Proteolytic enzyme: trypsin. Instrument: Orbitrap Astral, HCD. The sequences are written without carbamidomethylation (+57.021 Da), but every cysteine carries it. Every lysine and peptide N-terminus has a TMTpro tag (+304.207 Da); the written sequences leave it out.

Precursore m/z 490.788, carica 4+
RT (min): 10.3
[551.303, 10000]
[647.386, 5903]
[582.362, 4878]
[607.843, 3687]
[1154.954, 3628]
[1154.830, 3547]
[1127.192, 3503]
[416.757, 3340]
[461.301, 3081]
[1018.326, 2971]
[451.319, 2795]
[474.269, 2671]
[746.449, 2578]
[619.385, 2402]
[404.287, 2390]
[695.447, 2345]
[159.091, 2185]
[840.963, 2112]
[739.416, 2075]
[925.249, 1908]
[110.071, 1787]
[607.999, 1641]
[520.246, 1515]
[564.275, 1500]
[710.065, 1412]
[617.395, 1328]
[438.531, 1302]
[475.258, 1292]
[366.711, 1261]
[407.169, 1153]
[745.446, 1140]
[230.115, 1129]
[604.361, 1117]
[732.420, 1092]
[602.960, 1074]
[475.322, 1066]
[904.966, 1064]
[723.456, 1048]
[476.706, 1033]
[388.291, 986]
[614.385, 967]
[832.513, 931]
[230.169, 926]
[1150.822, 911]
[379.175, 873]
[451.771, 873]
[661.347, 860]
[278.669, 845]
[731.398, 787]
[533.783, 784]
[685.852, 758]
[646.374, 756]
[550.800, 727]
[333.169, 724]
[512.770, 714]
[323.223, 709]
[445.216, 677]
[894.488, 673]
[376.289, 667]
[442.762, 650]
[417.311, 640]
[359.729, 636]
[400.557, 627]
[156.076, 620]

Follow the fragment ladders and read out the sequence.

The precursor, m/z 490.788 with charge state 4+, has neutral mass 1959.123 Da.

With water plus a proton (19.018) as the starting point, the y ladder from the C-terminus reads:
y1 451.319: +432.301 = K(+304.21)
y2 582.362: +131.043 = M
y3 695.447: +113.085 = L/I
y4 832.513: +137.066 = H
Last y -> MH+ (whole peptide): 1127.62 = a gap that this step does not resolve

Take a proton (1.007) as the start and read the b series from the N-terminus:
b1 404.287: +403.280 = V with the terminal +304.21
b2 461.301: +57.014 = G
b3 647.386: +186.085 = W
b4 746.449: +99.063 = V

From b 746.449, y 832.513 and the neutral mass: 382.18 = a gap that this step does not resolve

Combined: VGWV<gap 382.18>HLMK. These steps give only the mass of each gap. L is written for L/I.

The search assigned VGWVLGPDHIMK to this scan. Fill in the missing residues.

382.18 Da is LGPD, whose residues add up to 382.185.
Whole peptide: calculated 1959.126 Da, measured 1959.123.

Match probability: 0.99
Peak labels:
110.07 → imm H
159.09 → imm W
376.29 → a1
404.29 → b1
407.17 → internal GPDH
416.76 → y4^2
451.32 → y1
461.30 → b2
474.27 → y5^2
551.30 → y7^2
582.36 → y2
607.84 → y8^2
619.39 → a3
647.39 → b3
695.45 → y3
746.45 → b4
832.51 → y4